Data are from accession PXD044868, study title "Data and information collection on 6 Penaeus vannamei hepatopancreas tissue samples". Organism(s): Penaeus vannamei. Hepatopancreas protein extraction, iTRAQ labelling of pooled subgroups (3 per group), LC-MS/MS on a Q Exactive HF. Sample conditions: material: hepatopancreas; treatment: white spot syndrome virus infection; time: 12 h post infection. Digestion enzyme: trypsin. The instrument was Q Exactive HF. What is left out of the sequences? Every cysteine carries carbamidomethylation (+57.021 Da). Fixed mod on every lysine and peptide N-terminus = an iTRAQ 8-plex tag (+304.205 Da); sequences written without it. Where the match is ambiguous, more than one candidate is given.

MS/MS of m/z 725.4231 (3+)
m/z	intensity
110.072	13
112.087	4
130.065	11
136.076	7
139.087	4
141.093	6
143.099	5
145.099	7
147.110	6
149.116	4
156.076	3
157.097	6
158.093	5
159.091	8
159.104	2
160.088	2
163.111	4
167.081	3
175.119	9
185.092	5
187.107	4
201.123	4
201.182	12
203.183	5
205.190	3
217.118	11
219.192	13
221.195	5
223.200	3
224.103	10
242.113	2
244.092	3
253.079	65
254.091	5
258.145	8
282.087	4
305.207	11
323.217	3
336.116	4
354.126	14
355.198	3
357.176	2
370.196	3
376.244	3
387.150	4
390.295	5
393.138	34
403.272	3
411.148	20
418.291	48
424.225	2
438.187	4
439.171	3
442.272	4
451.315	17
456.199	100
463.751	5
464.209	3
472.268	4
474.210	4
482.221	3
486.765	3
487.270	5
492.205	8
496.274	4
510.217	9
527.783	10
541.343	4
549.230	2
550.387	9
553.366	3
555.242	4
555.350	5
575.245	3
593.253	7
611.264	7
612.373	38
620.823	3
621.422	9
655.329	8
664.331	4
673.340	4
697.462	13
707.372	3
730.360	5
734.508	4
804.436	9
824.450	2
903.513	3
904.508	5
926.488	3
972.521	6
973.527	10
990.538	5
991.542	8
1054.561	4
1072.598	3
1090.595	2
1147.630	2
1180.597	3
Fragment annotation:
y1 451.315
y2 550.387
y3 621.422
y4 734.508
b1 442.272
b2 541.343
b3 612.373
b6 926.488
b6++ 463.751
b7 1054.561
b7++ 527.783
b8++ 620.823
b9++ 664.331
b9-H2O++ 655.329
b12-NH3++ 804.436
immonium H 110.072
immonium W 159.091
Best candidate: HVAAQDQWSLLAVK
Reliability: very strong
Mods: only the fixed ones
Calculated mass: 2173.2469 Da
Error: +0.3 ppm
Matched intensity: 19%
Bond coverage: 11 of 13
From protein: Putative von Willebrand factor A domain-containing protein 5A-like (C7M84_001014, A0A3R7ME82)
Position in protein: 76-89